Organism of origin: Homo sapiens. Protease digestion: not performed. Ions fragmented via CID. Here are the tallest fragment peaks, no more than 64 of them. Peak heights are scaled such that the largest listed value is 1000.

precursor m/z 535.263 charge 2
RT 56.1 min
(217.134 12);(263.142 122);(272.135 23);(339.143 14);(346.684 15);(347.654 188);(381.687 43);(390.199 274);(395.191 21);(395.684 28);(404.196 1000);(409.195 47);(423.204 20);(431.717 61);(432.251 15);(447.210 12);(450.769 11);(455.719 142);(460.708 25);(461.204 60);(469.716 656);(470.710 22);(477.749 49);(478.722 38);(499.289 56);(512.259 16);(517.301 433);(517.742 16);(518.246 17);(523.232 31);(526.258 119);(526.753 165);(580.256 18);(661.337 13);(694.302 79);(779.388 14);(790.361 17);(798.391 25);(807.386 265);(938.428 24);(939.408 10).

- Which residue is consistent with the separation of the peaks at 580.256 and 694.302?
  Observed difference: 114.046. Matching residue: asparagine (N). Residue mass: 114.043.

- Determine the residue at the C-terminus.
  Leucine or isoleucine (L/I)

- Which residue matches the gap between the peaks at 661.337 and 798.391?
  The gap equals 137.054 and corresponds to histidine (H), which has a residue mass of 137.059.

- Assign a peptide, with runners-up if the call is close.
  DRHNGNIML
Reliability: 0.99
Could also be: none in contention

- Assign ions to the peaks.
  404.196: b7²⁺
469.716: b8²⁺
807.386: b7
347.654: b6²⁺
526.753: parent-NH3²⁺
263.142: y2
526.258: parent-H2O²⁺
694.302: b6
461.204: b8-NH3²⁺
477.749: y8²⁺
409.195: b3
523.232: b4
395.684: b7-NH3²⁺
460.708: b8-H2O²⁺
798.391: y7
938.428: b8
272.135: b2
395.191: b7-H2O²⁺
580.256: b5
790.361: b7-NH3
779.388: a7
339.143: b6-NH3²⁺
661.337: y6